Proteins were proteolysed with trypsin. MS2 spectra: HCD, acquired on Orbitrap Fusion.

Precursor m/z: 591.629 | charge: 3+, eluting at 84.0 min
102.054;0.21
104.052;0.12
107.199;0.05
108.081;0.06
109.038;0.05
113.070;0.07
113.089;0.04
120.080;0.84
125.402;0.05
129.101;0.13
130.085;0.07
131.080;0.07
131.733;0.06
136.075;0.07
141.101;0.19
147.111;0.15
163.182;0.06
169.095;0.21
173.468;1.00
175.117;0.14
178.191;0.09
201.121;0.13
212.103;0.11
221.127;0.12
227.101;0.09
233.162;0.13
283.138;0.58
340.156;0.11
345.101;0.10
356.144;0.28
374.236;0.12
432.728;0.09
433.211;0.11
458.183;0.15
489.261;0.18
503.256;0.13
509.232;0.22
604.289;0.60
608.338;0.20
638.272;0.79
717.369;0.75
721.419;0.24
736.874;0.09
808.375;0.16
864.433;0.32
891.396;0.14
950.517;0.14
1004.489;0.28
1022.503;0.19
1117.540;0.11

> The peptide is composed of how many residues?
16 amino acid residues.

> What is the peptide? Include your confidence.
#1 PANPEEIGTFIDDNLK [almost certain]

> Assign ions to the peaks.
[(102.05, "immonium E"), (120.08, "immonium F"), (129.10, "y1-H2O"), (130.09, "y1-NH3"), (141.10, "a2"), (147.11, "y1"), (169.10, "b2"), (212.10, "internal NP"), (227.10, "internal PE"), (283.14, "b3"), (345.10, "internal DDN"), (356.14, "internal PEE"), (374.24, "y3"), (458.18, "internal IDDN"), (489.26, "y4"), (509.23, "b5"), (604.29, "y5"), (638.27, "b6"), (717.37, "y6"), (808.38, "b8"), (864.43, "y7"), (1004.49, "y9-H2O"), (1022.50, "y9")]

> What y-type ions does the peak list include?
y1, y3, y4, y5, y6, y7 and y9.